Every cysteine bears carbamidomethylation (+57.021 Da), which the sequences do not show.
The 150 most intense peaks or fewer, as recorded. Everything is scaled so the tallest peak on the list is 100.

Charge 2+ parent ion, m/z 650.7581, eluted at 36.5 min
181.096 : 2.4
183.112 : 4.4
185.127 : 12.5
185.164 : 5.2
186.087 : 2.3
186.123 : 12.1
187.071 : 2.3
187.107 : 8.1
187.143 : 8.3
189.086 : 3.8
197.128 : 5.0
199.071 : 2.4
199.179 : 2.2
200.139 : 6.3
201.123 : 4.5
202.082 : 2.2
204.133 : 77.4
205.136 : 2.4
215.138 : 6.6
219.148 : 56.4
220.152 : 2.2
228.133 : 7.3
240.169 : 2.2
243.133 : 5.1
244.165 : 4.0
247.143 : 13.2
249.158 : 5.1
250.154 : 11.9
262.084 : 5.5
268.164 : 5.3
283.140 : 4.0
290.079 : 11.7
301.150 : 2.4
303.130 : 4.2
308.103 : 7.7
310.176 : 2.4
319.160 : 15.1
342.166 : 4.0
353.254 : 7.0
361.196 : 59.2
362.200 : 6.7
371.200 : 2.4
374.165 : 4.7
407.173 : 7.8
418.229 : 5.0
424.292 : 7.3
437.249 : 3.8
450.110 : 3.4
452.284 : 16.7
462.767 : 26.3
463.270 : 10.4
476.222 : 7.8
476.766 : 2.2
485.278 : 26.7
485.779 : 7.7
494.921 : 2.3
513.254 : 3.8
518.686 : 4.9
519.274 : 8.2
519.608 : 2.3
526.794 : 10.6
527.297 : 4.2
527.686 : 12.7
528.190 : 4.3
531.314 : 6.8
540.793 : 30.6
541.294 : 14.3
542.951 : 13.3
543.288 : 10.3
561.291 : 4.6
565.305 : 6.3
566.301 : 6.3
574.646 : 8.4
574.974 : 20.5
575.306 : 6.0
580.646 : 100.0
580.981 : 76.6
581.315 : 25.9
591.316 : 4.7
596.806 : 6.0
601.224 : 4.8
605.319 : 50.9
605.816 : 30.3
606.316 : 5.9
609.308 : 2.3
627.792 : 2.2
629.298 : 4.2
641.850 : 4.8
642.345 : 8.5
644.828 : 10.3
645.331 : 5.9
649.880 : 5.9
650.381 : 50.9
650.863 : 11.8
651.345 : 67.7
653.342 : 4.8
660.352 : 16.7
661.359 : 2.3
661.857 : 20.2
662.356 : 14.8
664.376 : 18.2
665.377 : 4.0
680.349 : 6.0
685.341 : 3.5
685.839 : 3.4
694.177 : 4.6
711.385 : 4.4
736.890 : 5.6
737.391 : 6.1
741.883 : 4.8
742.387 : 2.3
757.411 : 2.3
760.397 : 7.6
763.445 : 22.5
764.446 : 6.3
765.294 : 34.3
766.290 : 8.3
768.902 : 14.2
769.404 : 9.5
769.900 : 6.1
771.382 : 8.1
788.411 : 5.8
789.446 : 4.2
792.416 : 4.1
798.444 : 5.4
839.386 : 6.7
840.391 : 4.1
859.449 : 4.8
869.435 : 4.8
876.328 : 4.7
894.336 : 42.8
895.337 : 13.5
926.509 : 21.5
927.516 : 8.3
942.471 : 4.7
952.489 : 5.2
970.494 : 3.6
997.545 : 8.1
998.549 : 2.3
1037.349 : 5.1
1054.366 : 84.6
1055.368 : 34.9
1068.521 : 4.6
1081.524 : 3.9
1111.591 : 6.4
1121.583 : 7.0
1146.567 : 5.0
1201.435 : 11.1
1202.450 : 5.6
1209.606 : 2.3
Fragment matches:
a2: 219.15
a2 M+1: 220.15
b2: 247.14
y2: 361.20
y2 M+1: 362.20
b3: 407.17
int(CEC): 450.11
y3: 476.22
y7-H2O++: 518.69
y7++: 527.69
y7++ M+1: 528.19
y8++: 601.22
y5: 765.29
y6-H2O: 876.33
y6: 894.34
y6 M+1: 895.34
y7: 1054.37
y7 M+1: 1055.37
y8: 1201.44
First choice: VFCECEDWR [confident, 99%]
Modified residues: only the fixed ones | Elemental formula: C55H77N15O18S2 | Monoisotopic mass: 1299.5012 Da | Error: +0.3 ppm | Matched intensity: 23% | Bond coverage: 6 of 8 | Species: Phaeodactylum tricornutum | Precursor neutral mass: 1299.502 Da | Residues whose order the peaks leave open: C5-E6, W8-R9

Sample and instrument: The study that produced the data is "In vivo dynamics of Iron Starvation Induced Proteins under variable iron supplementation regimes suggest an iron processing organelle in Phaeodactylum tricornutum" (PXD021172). The material is from Phaeodactylum tricornutum. Sample conditions: material: cells. The peptides come from proteins digested with trypsin. Which instrument? Q Exactive Plus.